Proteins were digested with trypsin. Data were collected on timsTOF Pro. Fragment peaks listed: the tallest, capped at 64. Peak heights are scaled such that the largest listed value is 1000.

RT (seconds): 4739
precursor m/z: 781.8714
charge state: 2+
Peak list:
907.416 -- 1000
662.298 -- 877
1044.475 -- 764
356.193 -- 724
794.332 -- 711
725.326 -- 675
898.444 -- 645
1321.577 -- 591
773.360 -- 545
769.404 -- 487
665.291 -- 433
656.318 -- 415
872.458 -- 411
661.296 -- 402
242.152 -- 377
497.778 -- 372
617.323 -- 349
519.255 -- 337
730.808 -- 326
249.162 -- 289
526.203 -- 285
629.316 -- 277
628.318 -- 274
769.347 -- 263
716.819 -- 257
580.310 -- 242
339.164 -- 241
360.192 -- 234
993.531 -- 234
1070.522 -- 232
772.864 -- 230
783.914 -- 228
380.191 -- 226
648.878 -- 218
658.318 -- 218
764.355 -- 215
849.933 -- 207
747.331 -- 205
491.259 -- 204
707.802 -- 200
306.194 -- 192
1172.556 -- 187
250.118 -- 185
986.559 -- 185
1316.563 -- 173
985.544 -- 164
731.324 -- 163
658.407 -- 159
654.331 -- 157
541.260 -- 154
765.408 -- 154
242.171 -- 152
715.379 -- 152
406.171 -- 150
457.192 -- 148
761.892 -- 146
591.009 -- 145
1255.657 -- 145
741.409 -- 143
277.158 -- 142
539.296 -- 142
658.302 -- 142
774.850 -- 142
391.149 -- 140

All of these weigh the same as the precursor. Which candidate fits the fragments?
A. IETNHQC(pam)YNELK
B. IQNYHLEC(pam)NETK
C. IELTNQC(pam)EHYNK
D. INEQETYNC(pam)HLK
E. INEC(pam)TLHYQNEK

Option: B; peptide: IQNYHLEC(pam)NETK.

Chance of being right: 0.99
Assigned peaks: 665.291: y5, 794.332: y6, 907.416: y7, 1044.475: y8, 1321.577: y10, 661.296: y10²⁺, 725.326: y11²⁺, 242.152: b2, 356.193: b3, 519.255: b4, 656.318: b5, 769.404: b6, 898.444: b7, 658.302: b10²⁺, 716.819: y11-NH3²⁺, 339.164: b3-NH3, 491.259: a4, 628.318: a5, 741.409: a6, 772.864: precursor-H2O²⁺, 773.360: precursor-NH3²⁺, 380.191: internal-HLE, 406.171: internal-QNY